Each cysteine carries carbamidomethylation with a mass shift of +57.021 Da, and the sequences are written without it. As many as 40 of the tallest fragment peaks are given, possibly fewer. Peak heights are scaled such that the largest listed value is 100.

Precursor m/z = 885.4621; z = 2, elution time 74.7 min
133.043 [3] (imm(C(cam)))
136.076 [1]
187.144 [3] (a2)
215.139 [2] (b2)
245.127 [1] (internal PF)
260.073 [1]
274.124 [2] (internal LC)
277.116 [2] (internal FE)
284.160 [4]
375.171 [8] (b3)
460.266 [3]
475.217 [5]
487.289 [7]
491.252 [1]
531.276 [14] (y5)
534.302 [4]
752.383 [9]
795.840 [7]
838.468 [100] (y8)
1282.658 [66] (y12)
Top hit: TLCLPFEAPPLPEGTK (90%)
Theoretical neutral mass: 1768.9070 Da
Cleavages seen: 5 of 15
Protein match: proline--tRNA ligase (CHLRE_10g429100v5, A0A2K3D9Q8)
Position in protein: 513-528
Taxon: Chlamydomonas reinhardtii
Measured neutral mass: 1768.910 Da

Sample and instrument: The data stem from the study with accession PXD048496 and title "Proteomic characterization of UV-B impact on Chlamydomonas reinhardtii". Sample source (organism): Chlamydomonas reinhardtii. Conditions of this sample: material: cells, membrane-enriched pellet; treatment: UV-B; time: 16 h; medium: High Salt Medium. The peptides come from proteins digested with trypsin. Run on Q Exactive HF.